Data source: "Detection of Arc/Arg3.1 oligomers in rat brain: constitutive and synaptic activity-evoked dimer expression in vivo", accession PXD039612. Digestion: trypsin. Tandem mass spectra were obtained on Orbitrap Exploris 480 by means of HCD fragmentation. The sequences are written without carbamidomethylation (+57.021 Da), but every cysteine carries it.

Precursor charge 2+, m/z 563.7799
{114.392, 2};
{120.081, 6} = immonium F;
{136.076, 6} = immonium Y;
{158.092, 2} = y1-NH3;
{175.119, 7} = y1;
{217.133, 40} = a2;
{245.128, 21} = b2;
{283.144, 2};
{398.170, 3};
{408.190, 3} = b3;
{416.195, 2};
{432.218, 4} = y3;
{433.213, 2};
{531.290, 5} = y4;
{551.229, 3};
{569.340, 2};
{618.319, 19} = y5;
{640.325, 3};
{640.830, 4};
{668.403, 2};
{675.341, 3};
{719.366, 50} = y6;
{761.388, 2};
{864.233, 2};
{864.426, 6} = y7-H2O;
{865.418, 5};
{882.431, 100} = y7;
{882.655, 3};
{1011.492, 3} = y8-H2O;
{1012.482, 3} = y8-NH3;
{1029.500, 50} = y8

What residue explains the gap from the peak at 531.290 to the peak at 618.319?
A difference of 87.029 is observed; it matches serine (S), residue mass 87.032.

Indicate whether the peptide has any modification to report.
No, nothing to report.

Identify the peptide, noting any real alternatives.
{"PFYTSVQER": "confident"}

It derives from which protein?
Guanine nucleotide exchange factor C9orf72 homolog (C9orf72, Q66HC3), residues 467 to 475 (other genes whose proteins hold it: 1).